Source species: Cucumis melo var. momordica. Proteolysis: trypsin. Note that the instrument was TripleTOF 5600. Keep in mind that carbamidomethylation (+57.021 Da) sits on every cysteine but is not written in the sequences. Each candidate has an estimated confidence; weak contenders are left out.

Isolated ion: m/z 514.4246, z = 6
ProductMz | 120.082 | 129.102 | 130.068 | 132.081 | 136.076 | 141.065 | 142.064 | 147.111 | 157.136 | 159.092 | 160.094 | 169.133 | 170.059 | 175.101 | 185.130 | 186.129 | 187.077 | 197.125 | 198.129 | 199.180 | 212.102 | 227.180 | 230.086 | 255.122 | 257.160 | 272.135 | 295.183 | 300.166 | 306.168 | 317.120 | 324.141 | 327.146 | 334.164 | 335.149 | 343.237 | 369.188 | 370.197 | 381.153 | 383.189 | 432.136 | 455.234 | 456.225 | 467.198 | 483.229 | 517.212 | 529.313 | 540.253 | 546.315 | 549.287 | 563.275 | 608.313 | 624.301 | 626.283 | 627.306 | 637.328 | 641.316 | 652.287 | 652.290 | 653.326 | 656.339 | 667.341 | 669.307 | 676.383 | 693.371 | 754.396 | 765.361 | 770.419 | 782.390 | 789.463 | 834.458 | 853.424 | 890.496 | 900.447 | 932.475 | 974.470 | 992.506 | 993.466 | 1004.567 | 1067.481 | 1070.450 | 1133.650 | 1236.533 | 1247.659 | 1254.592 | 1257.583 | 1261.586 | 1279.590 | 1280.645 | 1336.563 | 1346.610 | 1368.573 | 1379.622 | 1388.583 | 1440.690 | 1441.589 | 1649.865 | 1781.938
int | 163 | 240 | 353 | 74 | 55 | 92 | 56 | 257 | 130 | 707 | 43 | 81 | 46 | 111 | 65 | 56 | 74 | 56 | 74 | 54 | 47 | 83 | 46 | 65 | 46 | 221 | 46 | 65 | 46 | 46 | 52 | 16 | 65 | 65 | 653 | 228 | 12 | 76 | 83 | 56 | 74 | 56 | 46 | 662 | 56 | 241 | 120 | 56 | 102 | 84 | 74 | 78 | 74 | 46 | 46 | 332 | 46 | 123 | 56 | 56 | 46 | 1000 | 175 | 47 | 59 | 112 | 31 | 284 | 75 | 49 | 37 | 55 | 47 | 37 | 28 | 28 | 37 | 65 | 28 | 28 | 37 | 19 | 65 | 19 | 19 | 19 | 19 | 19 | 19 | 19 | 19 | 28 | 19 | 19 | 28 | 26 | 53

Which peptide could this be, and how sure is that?
RDPNWILADSNDQTAHDKNTLFWPVK [confident, 99%]

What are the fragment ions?
147.111 [y1 +K] | 343.237 [y3 +PV] | 529.313 [y4 +W] | 676.383 [y5 +F] | 789.463 [y6 +L] | 890.496 [y7 +T] | 1004.567 [y8 +N] | 1247.659 [y10 +DK] | 900.447 [y15^2] | 272.135 [b2 +RD] | 369.188 [b3 +P] | 483.229 [b4 +N] | 669.307 [b5 +W] | 782.390 [b6 +I] | 129.102 [y1-H2O] | 652.287 [b5-NH3] | 765.361 [b6-NH3] | 383.189 [b6-NH3^2] | 1379.622 [b12-H2O] | 455.234 [a4] | 641.316 [a5] | 754.396 [a6] | 212.102 [int(PN)] | 432.136 [int(DSND)] | 120.082 [imm F] | 159.092 [imm W] | 160.094 [imm W isotope]